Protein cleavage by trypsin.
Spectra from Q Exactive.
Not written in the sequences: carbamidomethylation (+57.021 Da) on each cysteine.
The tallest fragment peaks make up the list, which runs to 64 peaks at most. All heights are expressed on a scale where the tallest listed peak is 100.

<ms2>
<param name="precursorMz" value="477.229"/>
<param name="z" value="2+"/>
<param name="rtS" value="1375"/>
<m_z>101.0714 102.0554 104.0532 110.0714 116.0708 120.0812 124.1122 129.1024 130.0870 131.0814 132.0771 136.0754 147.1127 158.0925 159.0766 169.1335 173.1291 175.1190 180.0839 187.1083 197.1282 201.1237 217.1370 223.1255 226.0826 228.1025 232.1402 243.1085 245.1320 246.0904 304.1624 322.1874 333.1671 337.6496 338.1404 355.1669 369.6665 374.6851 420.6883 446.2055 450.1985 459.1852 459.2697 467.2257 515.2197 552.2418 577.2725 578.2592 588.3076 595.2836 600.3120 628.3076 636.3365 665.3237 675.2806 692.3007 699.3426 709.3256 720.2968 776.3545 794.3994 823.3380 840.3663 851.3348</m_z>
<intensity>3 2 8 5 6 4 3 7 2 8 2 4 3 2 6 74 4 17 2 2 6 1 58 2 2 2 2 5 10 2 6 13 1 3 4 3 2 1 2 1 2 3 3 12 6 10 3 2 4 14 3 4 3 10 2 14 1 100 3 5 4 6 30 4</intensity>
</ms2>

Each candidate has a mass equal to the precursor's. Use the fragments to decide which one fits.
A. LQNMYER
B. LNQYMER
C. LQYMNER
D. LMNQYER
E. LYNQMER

Result: D, LMNQYER.

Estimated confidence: 99%
Ion assignments:
  175.1190 y(1)
  304.1624 y(2)
  467.2257 y(3)
  595.2836 y(4)
  709.3256 y(5)
  355.1669 y(5)²⁺
  840.3663 y(6)
  420.6883 y(6)²⁺
  245.1320 b(2)
  158.0925 y(1)-NH3
  450.1985 y(3)-NH3
  577.2725 y(4)-H2O
  578.2592 y(4)-NH3
  692.3007 y(5)-NH3
  823.3380 y(6)-NH3
  217.1370 a(2)
  243.1085 internal NQ
  246.0904 internal MN
  101.0714 imm. Q
  102.0554 imm. E
  104.0532 imm. M
  136.0754 imm. Y